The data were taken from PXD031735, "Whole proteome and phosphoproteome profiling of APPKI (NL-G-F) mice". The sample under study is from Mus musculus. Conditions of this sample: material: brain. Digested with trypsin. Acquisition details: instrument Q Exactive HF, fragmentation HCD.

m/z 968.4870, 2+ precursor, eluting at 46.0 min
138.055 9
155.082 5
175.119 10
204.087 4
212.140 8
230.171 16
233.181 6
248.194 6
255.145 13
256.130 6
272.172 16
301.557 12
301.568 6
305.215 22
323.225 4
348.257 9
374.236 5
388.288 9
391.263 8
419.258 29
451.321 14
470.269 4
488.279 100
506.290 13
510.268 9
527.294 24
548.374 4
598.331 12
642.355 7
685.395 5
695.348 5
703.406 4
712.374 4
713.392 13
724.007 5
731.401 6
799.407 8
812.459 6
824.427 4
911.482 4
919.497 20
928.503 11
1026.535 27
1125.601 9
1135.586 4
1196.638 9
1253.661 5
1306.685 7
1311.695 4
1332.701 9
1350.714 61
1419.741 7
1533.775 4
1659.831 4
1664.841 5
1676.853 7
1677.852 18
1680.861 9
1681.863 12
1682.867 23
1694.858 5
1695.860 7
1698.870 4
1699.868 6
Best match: [+304.2071]-NS[+79.9663]PGAVGGLSNAPGTPR, probability 0.99
Elemental formula: C72[13C]7H132N23[15N]2O29P; Calculated monoisotopic mass: 1934.9536 Da; Share of listed intensity explained: 61%; Cleavages seen: 12 of 16; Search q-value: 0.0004; Protein's organism: Mus musculus; Measured neutral mass: 1934.959 Da; Order taken from the database: G7-L9, P13-T15
Fragment annotation:
mz,ion
155.08,int. PG
175.12,y1
255.15,y2-NH3
256.13,int. PGT
272.17,y2
305.22,intact tag
391.26,a1
419.26,b1
488.28,b2-H3PO4
510.27,y5-NH3
527.29,y5
598.33,y6
642.36,b4-H3PO4
695.35,y7-NH3
712.37,y7
713.39,b5-H3PO4
799.41,y8
812.46,b6-H3PO4
919.50,parent-H3PO4^2
1026.54,y11
1125.60,y12
1196.64,y13
1253.66,y14
1311.70,b12-H3PO4
1332.70,y15-H2O
1350.71,y15
1419.74,y16-H3PO4